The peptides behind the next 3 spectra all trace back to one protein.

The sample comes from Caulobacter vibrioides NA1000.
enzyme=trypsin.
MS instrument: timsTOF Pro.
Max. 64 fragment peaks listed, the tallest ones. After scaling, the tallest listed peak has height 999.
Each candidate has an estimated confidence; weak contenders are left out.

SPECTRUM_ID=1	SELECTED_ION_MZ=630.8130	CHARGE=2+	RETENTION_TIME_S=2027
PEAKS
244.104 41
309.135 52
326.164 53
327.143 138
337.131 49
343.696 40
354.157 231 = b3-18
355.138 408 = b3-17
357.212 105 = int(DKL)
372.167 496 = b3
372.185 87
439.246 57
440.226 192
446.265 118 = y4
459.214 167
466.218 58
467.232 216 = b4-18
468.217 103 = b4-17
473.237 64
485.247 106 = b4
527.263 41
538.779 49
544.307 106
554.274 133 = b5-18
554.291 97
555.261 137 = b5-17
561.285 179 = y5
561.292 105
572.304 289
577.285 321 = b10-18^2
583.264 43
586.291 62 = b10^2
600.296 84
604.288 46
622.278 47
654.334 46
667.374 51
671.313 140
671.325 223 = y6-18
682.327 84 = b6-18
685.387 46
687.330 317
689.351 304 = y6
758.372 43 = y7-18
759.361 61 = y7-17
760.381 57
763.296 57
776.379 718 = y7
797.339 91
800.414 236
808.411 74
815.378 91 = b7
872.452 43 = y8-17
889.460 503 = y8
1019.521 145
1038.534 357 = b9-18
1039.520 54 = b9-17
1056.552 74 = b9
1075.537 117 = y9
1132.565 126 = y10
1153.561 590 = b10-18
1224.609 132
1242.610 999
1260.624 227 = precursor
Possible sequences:
* QGWLSQDKLDA [99%]

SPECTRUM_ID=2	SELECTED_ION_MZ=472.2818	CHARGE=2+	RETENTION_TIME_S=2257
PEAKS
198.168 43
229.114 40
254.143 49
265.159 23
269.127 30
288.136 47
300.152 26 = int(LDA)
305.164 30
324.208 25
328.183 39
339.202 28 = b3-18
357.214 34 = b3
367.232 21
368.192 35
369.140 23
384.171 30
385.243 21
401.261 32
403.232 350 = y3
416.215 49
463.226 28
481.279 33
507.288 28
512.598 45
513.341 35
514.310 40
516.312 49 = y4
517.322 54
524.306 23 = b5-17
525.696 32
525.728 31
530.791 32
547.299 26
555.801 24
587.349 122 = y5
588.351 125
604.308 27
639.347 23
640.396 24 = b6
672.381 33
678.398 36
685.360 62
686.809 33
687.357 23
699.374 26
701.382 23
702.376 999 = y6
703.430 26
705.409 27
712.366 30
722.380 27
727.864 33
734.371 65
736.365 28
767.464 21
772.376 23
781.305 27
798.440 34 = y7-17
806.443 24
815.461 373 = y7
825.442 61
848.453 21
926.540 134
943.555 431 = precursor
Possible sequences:
* KLDAIVER [99%]

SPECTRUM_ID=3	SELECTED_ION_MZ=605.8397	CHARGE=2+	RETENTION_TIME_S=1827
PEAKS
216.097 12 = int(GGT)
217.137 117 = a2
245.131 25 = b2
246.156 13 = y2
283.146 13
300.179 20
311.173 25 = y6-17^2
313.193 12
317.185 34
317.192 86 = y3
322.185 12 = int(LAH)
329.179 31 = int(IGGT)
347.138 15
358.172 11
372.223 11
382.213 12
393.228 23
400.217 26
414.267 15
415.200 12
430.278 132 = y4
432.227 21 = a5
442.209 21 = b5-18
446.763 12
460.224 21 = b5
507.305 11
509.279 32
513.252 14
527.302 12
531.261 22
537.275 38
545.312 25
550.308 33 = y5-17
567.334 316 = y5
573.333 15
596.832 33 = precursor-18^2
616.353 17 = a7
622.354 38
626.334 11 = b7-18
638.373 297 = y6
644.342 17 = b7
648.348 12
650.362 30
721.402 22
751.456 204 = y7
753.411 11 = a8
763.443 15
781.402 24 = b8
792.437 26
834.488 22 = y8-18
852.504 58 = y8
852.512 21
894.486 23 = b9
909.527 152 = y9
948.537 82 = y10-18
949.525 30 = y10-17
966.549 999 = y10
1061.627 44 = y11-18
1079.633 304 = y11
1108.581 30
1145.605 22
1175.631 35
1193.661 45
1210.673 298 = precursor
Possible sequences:
* MIGGTLAHIAAR [99%]

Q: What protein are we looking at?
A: Malate dehydrogenase (mdh, B8GVT2).

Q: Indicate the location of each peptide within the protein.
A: MIGGTLAHIAAR (13-24), QGWLSQDKLDA (200-210), KLDAIVER (207-214).

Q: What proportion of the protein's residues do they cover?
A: 27 of 320 residues (8%).